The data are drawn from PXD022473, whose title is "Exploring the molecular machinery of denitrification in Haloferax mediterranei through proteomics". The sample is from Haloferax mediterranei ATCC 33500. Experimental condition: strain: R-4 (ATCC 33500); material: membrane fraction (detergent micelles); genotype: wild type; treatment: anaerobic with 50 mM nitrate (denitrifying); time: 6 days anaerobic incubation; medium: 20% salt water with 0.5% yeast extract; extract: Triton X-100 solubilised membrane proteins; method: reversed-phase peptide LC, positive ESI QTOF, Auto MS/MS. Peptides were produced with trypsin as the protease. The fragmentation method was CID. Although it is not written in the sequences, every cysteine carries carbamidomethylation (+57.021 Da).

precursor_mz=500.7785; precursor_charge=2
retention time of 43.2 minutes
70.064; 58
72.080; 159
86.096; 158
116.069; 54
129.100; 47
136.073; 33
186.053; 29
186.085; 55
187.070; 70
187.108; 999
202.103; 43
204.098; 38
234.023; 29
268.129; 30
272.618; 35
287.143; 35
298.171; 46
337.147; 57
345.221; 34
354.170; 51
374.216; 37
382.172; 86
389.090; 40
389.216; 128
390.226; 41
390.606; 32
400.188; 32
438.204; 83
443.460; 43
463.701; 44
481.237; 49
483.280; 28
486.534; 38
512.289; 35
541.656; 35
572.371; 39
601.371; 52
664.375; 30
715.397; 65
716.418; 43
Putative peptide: EGVNVLVDR
Match confidence: 0.95
Modifications: none; Molecular formula: C42H73N13O15; Calculated mass: 999.5349 Da; Error: +7.5 ppm; Explained intensity: 27%; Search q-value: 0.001; From protein: Aldehyde dehydrogenase (putA, I3R3V2); Protein positions: 345-353; Neutral mass: 999.542 Da; Order not shown by the fragments: E1-G2, V5-L6, V7-R9
Labelled peaks: 389.22 [y3]; 601.37 [y5]; 715.40 [y6]; 187.07 [b2]; 400.19 [b4]; 268.13 [b3-H2O]; 382.17 [b4-H2O]; 481.24 [b5-H2O]; 72.08 [immonium V]; 86.10 [immonium L/I]